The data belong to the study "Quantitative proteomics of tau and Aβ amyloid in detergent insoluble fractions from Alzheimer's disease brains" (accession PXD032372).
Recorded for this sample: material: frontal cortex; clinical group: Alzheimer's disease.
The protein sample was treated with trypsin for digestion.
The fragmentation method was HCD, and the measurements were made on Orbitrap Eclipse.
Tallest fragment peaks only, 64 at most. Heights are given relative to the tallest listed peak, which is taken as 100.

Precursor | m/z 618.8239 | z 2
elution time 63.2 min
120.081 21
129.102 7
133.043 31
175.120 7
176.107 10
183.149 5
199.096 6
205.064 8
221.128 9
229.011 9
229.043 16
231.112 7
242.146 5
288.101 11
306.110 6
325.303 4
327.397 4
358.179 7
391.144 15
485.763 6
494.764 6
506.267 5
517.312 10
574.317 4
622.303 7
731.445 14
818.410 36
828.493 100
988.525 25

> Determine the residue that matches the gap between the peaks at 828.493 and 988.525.
Observed 160.032, residue mass 160.031, matched to cysteine (C) with carbamidomethylation.

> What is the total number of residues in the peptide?
It contains 11 residues.

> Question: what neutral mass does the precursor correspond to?
Using (m/z − 1.00728) × 2, the mass is 1235.633 Da.

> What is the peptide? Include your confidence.
FTC(+57.02)PLTGATLR
Estimated confidence: firm

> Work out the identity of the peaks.
120.081 → immonium F
133.043 → immonium C(cam)
175.120 → y1
221.128 → a2
231.112 → b2-H2O
391.144 → b3-H2O
485.763 → y9-H2O 2+
494.764 → y9 2+
517.312 → y5
731.445 → y7
828.493 → y8
988.525 → y9

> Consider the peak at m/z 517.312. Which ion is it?
The peak at m/z 517.312 is y5: the last 5 residues (GATLR), charge 1+.

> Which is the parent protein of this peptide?
UBX domain-containing protein 6 (UBXN6, Q9BZV1), residues 123 to 133.